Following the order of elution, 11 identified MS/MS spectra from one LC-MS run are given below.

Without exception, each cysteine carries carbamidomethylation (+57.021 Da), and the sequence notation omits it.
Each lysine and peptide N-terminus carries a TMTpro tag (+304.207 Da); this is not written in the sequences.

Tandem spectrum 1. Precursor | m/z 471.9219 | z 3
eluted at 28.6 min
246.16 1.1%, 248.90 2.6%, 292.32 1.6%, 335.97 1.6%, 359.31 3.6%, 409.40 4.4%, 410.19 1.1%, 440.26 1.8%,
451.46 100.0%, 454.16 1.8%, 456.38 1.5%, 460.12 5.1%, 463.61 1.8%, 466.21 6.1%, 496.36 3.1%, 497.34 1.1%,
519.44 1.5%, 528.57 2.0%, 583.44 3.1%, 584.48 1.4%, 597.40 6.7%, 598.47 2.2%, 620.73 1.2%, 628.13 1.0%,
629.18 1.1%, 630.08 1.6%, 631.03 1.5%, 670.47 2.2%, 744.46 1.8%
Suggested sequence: YEFSSHIAR
P(correct): 99%
Precursor mass error: +4.6 ppm
Bond coverage: 5 of 8
Interpreted peaks: y3 +IAR = 359.31, y4 +H = 496.36, y4^2 = 248.90, y5 +S = 583.44, y6 +S = 670.47, y7^2 +F = 409.40, b2 +YE = 597.40, precursor-18^3 = 466.21, y4 M+1 = 497.34, y5 M+1 = 584.48, b2 M+1 = 598.47

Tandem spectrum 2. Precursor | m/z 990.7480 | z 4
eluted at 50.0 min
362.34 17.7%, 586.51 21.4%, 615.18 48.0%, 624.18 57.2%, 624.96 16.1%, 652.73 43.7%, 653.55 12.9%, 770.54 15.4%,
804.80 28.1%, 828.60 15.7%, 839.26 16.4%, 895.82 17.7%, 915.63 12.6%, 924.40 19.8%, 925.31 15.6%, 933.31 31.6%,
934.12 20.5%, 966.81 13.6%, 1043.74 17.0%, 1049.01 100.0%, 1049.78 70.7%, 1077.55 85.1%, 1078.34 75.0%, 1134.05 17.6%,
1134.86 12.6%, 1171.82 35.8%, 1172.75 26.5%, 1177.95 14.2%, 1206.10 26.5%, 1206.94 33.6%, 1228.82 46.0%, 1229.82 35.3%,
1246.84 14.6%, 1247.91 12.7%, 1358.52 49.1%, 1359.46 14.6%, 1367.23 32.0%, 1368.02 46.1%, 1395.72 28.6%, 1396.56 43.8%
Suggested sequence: GPPGSQSQQGPPQGSLGPPPQGGMQGPPGPQGQQNPAR
P(correct): 90%
Precursor mass error: +5.3 ppm
Bond coverage: 12 of 37
Interpreted peaks: y7 = 770.54, y12 = 1246.84, y12^2 = 624.18, y13^2 +G = 652.73, y17^2 = 839.26, b1 +G = 362.34, b6 = 828.60, b7 +S = 915.63, b8 +Q = 1043.74, b9 +Q = 1171.82, b9^2 = 586.51, b10 +G = 1228.82, b14^2 = 804.80, b17^2 +SLG = 933.31, y23^2 or b21-18^2 = 1134.05, b9 M+1 = 1172.75, b10 M+1 = 1229.82, y12 M+1 = 1247.91

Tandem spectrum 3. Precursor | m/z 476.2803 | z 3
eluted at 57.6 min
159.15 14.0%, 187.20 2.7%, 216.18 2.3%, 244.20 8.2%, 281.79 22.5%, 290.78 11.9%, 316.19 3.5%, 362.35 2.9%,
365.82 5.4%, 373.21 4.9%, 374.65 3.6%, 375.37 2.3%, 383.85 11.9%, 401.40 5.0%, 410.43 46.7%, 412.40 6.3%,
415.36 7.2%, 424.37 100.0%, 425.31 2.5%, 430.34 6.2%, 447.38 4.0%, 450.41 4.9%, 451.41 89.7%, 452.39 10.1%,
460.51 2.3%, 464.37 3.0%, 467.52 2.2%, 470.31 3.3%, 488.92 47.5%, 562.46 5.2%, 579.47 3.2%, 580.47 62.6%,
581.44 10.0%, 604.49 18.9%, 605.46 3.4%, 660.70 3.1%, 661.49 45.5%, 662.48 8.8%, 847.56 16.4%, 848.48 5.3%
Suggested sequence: GLEGWEK
P(correct): 99%
Precursor mass error: +5.4 ppm
Bond coverage: 5 of 6
Interpreted peaks: y1 +K = 451.41, y2 +E = 580.47, y2^2 = 290.78, y3^2 +W = 383.85, y4^2 +G = 412.40, b1 +G = 362.35, b3 +LE = 604.49, b4 +G = 661.49, b5 +W = 847.56, b5^2 = 424.37, b6^2 +E = 488.92, y2-18 = 562.46, b5-18^2 = 415.36, a2 = 447.38, imm. W = 159.15, y1 M+1 = 452.39, y2 M+1 = 581.44, b3 M+1 = 605.46, b4 M+1 = 662.48, b5 M+1 = 848.48

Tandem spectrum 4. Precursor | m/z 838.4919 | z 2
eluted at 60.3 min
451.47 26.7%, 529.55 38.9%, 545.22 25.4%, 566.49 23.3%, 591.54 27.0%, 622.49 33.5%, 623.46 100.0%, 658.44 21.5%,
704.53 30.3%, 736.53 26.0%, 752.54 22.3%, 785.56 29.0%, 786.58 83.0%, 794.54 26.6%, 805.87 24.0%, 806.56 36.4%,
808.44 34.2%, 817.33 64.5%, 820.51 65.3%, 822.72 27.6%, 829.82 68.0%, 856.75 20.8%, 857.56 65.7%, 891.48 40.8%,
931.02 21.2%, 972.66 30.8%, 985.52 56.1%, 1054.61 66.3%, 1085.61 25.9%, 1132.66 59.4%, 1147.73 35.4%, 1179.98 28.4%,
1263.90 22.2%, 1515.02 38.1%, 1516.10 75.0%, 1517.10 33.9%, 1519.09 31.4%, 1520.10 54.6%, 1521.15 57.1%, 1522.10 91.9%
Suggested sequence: GTQLSQVEILQR
P(correct): 90%
Precursor mass error: +6.2 ppm
Bond coverage: 4 of 11
Interpreted peaks: y4 = 529.55, y5 +E = 658.44, y8 +SQV = 972.66, y9 +L = 1085.61, b3 +GTQ = 591.54, b4 +L = 704.53, b8 = 1147.73, precursor-18^2 = 829.82

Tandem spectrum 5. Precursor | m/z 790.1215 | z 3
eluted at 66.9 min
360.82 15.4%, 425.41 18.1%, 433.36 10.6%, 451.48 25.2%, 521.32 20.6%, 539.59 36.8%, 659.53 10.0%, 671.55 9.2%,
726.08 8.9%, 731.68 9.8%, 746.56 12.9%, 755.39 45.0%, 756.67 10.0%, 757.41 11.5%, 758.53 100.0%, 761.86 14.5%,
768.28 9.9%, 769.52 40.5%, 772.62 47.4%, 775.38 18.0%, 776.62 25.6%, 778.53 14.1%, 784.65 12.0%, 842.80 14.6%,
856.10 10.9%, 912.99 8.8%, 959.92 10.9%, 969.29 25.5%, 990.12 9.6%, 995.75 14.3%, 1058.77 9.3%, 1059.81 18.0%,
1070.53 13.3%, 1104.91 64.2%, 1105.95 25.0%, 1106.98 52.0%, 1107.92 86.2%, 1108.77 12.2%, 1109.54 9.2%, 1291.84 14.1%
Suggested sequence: QLLSSQNTDLDELRK
P(correct): 99%
Precursor mass error: +7.3 ppm
Bond coverage: 7 of 14
Interpreted peaks: y1 +K = 451.48, y3^2 +LR = 360.82, y4^2 +E = 425.41, y6^2 +LD = 539.59, b1 +Q = 433.36, b3 +LL = 659.53, b4 +S = 746.56, b9 = 1291.84, y6-18 = 1059.81, b14^2 or y14-18^2 = 959.92

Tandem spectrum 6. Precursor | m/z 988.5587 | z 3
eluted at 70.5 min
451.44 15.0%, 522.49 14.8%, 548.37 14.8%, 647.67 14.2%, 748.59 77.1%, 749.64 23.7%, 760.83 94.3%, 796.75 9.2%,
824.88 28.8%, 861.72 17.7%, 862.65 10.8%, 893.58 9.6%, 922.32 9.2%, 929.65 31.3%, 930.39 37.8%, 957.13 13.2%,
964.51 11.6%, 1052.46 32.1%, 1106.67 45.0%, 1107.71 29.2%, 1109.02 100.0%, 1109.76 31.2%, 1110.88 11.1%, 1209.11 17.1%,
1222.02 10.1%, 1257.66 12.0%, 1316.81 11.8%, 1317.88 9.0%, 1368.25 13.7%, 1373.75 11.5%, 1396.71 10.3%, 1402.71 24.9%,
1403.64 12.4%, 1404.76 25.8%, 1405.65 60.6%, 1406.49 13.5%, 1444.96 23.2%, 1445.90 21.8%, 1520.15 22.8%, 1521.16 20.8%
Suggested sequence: QDANCVNPLGAPEKLPEAK
P(correct): 99%
Precursor mass error: +5.9 ppm
Bond coverage: 11 of 18
Interpreted peaks: y1 +K = 451.44, y2 +A = 522.49, y4 +PE = 748.59, y5 +L = 861.72, y6^2 +K = 647.67, y8 +PE = 1520.15, y8^2 = 760.83, y10^2 +GA = 824.88, y12^2 +PL = 929.65, y17^2 = 1209.11, b2 +QD = 548.37, b5 +ANC = 893.58, b7 +VN = 1106.67, b9 +PL = 1316.81, b10 +G = 1373.75, b11 +A = 1444.96, b14^2 +PEK = 1052.46, b15^2 +L = 1109.02, b17^2 +PE = 1222.02, y4 M+1 = 749.64, y5 M+1 = 862.65, b7 M+1 = 1107.71, b9 M+1 = 1317.88, b11 M+1 = 1445.90, y8 M+1 = 1521.16

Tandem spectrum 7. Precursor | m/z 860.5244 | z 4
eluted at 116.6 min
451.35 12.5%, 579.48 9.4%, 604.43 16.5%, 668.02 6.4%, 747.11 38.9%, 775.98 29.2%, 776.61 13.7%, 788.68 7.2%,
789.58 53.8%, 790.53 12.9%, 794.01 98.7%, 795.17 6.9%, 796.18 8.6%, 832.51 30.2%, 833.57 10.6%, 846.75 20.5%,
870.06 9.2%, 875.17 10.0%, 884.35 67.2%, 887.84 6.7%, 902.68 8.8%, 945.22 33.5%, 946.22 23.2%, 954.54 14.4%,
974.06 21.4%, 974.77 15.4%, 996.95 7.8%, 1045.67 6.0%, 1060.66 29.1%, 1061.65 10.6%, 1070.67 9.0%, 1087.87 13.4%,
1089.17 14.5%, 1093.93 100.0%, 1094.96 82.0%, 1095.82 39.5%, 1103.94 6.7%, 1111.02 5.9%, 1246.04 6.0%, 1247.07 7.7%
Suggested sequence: ALDIDLDKPLADSEKLPIQK
P(correct): 99%
Precursor mass error: +5.6 ppm
Bond coverage: 11 of 19
Interpreted peaks: y1 +K = 451.35, y2 +Q = 579.48, y4 +PI = 789.58, y5 +L = 902.68, y6^2 +K = 668.02, y8^2 +SE = 775.98, y12^2 = 974.06, y13^3 +K = 794.01, y15^3 +LD = 870.06, b3 +ALD = 604.43, b5 +ID = 832.51, b7 +LD = 1060.66, b8^2 +K = 747.11, b11^2 +PLA = 887.84, b12^2 +D = 945.22, b15^3 +SEK = 846.75, b16^3 +L = 884.35, b18^3 +PI = 954.54, b19^3 +Q = 996.95, y4 M+1 = 790.53, b5 M+1 = 833.57, b7 M+1 = 1061.65

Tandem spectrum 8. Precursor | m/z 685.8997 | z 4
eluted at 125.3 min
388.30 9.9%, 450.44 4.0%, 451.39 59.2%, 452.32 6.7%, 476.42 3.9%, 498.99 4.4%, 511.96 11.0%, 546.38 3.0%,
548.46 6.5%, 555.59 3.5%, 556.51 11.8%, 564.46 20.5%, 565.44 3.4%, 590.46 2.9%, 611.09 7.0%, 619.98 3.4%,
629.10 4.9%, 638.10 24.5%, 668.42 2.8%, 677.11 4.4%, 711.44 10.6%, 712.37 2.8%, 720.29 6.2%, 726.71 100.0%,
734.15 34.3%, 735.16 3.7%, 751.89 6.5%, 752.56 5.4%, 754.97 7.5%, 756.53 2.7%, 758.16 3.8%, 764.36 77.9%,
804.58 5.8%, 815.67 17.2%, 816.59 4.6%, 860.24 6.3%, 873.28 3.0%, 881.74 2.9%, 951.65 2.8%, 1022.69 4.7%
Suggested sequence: TIAVDFASEDIYDKIK
P(correct): 99%
Precursor mass error: +6.6 ppm
Bond coverage: 10 of 15
Interpreted peaks: y1 +K = 451.39, y2 +I = 564.46, y4^2 +DK = 556.51, y5^2 +Y = 638.10, y9^2 = 860.24, b3 +TIA = 590.46, b5 +VD = 804.58, b6 +F = 951.65, b7 +A = 1022.69, b7^2 = 511.96, b8^2 +S = 555.59, b9^2 +E = 619.98, b11^2 +DI = 734.15, b12^2 +Y = 815.67, y1 M+1 = 452.32, y2 M+1 = 565.44

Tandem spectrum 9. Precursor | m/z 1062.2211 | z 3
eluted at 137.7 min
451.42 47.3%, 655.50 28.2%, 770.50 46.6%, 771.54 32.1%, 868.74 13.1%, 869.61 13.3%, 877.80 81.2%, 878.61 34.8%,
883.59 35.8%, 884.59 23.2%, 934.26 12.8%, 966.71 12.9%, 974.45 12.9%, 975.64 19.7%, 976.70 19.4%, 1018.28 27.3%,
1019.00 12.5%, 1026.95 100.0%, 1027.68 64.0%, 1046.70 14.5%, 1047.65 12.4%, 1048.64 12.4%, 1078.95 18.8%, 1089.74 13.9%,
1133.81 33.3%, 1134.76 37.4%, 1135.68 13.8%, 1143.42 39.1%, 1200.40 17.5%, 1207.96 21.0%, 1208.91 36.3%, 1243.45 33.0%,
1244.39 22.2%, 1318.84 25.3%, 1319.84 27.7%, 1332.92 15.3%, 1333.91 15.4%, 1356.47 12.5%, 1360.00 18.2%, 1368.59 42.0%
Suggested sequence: VELSEINGDAGSNYINASYIDGFK
P(correct): 90%
Precursor mass error: +6.1 ppm
Bond coverage: 11 of 23
Interpreted peaks: y1 +K = 451.42, y3 +GF = 655.50, y4 +D = 770.50, y5 +I = 883.59, y6 +Y = 1046.70, y7 +S = 1133.81, y9 +NA = 1318.84, y17^2 = 1048.64, b6 = 975.64, b7 +N = 1089.74, b10 +GDA = 1332.92, b14^2 = 877.80, b15^2 +I = 934.26, b17^2 +NA = 1026.95, b14-18^2 = 868.74, y5 M+1 = 884.59, b10 M+1 = 1333.91

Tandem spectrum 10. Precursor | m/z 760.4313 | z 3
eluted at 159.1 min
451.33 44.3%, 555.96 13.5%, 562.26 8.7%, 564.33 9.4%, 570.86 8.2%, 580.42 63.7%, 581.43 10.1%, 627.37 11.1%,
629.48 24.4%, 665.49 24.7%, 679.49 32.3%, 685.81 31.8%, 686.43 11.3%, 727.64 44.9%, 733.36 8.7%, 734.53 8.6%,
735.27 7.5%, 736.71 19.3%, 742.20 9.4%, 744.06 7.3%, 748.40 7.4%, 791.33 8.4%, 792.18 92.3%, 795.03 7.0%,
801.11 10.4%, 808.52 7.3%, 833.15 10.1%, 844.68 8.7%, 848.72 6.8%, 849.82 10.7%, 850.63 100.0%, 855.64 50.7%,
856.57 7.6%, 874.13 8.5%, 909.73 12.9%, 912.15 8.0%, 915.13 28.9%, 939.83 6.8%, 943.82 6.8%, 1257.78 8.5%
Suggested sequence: VLSLDDYFITEVEK
P(correct): 90%
Precursor mass error: +5.6 ppm
Bond coverage: 7 of 13
Interpreted peaks: y1 +K = 451.33, y2 +E = 580.42, y3 +V = 679.49, y4 +E = 808.52, y5 +T = 909.73, b7^2 = 555.96, b8 +F = 1257.78, b8^2 = 629.48, b9^2 +I = 685.81, b10^2 +T = 736.71, b11^2 +E = 801.11, b12^2 +V = 850.63, b13^2 +E = 915.13, b10-18^2 = 727.64, b11-18^2 = 792.18, y2 M+1 = 581.43

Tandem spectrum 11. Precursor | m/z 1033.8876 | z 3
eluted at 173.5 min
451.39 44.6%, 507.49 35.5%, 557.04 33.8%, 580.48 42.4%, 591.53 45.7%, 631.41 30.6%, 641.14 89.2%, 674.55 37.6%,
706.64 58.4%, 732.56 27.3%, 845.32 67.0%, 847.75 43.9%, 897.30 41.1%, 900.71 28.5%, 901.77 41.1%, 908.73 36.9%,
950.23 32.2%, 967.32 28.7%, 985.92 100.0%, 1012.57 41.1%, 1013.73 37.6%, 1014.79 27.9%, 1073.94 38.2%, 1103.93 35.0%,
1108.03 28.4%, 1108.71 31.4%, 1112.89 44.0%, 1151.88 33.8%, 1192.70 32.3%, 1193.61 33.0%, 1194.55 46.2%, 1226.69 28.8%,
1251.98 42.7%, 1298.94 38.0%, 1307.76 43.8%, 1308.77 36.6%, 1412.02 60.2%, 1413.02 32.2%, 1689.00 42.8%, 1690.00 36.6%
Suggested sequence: AALNPEIVSVIPNAVDPTDFTPDPFR
P(correct): 90%
Precursor mass error: +5.2 ppm
Bond coverage: 10 of 25
Interpreted peaks: y5 = 631.41, y6 +T = 732.56, y10 = 1192.70, y11 +D = 1307.76, y15 = 1689.00, y15^2 = 845.32, y16^2 +I = 901.77, b4 = 674.55, b6 +PE = 900.71, b8 +IV = 1112.89, b10 +SV = 1298.94, b11 +I = 1412.02, b14^2 +PNA = 847.75, b15^2 +V = 897.30, y11 M+1 = 1308.77, b11 M+1 = 1413.02, y15 M+1 = 1690.00

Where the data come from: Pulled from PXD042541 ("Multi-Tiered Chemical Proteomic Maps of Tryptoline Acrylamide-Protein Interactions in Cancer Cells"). The sample derives from Homo sapiens. Experimental condition: strain: Ramos; material: cells. Digestion of the proteins employed trypsin. Spectra were acquired by CID fragmentation. Fragments were measured at unit resolution, so match them within 0.5 m/z.